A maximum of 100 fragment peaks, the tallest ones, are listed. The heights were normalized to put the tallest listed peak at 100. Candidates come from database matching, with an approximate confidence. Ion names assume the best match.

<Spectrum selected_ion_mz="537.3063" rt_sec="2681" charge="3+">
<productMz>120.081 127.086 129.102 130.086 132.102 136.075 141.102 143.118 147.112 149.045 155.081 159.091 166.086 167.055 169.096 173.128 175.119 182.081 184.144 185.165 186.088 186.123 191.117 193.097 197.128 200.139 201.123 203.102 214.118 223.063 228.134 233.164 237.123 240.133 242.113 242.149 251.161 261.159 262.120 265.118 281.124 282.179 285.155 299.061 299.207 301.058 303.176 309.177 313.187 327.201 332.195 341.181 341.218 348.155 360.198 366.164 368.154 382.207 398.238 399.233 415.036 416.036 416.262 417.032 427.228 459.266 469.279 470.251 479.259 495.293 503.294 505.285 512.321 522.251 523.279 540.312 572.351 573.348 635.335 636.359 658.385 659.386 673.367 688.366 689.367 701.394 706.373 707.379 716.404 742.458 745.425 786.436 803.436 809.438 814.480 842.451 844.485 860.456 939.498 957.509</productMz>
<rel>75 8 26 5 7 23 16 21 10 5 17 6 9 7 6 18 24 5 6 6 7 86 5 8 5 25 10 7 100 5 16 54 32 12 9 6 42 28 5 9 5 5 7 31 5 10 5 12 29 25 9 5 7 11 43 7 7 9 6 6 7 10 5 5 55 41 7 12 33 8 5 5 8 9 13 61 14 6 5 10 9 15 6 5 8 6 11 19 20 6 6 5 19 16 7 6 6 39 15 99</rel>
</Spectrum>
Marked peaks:
- y1, 175.119
- y2, 303.176
- y3, 360.198
- y4, 459.266
- y5, 572.351
- y6, 659.386
- y7, 716.404
- y8, 803.436
- y9, 860.456
- y10, 957.509
- y10++, 479.259
- b2, 214.118
- b3, 313.187
- b4, 427.228
- b5, 540.312
- y9-H2O, 842.451
- y10-H2O, 939.498
- y10-H2O++, 470.251
- a2, 186.123
- a4, 399.233
- a5, 512.321
- internal-PG-CO, 127.086
- internal-PG, 155.081
- internal-SL-CO, 173.128
- internal-GQ, 186.088
- internal-NI-CO, 200.139
- internal-SL, 201.123
- internal-NI, 228.134
- internal-PGS, 242.113
- internal-VGQ, 285.155
- internal-VNI, 327.201
- internal-NIL, 341.218
- internal-LVGQ, 398.238
Top hit: [Carbamidomethyl]-GVVNILPGSGSLVGQR, probability 0.75
Precursor neutral mass: 1608.897 Da

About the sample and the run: Conditions of this sample: material: liver. Peptides were generated by digestion with trypsin. Fragmentation was done with HCD.